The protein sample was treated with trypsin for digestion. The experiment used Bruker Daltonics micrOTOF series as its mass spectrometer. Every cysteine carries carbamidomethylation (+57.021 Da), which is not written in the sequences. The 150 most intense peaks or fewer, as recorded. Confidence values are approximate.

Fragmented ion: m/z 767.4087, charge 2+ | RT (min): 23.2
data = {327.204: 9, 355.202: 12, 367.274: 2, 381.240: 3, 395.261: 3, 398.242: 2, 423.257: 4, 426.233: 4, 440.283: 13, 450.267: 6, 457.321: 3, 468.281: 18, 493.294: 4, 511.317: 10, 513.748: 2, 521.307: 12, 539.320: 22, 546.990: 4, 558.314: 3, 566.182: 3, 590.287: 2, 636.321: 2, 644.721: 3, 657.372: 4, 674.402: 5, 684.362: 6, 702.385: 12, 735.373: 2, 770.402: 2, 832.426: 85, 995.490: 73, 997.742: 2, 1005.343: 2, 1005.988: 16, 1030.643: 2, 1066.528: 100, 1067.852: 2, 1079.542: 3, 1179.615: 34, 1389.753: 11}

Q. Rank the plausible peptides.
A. SGPILAYPVNEFAR (confident)

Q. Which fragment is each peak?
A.
636.32,y5+
735.37,y6+
832.43,y7+
995.49,y8+
1066.53,y9+
1179.62,y10+
1389.75,y12+
355.20,b4+
468.28,b5+
539.32,b6+
702.39,b7+
450.27,b5-H2O+
521.31,b6-H2O+
684.36,b7-H2O+
327.20,a4+
440.28,a5+

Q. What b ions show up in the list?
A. b4, b5, b6 and b7.

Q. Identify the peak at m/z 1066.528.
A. Peak m/z 1066.528 -> y9+: the last 9 residues (AYPVNEFAR), charge 1+.